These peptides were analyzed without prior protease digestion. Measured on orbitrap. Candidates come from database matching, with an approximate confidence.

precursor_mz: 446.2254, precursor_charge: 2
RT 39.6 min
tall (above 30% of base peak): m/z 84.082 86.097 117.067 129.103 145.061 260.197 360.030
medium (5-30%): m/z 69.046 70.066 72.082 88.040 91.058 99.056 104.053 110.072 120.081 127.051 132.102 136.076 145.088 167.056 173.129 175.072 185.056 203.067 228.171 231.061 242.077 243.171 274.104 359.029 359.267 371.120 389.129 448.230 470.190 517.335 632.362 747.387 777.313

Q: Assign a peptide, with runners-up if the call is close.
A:
1) GSDDGTVKL - high, 99%

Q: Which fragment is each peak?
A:
ion	m/z
imm(V)	72.082
imm(K-NH3)	84.082
imm(L/I)	86.097
imm(D)	88.040
a2	117.067
b2-H2O	127.051
y1	132.102
b2	145.061
int SD-CO	175.072
int SD-H2O	185.056
int SD	203.067
int VK	228.171
int DD	231.061
b3-H2O	242.077
y2-NH3	243.171
y2	260.197
int DGT	274.104
y3	359.267
int DDGT	389.129
y5	517.335
y6	632.362
y7	747.387

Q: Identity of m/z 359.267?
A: m/z: 359.267 | Ion: y3 | Description: the last 3 residues (VKL), charge 1+

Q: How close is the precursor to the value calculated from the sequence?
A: Calc. m/z 446.2245, error +1.9 ppm.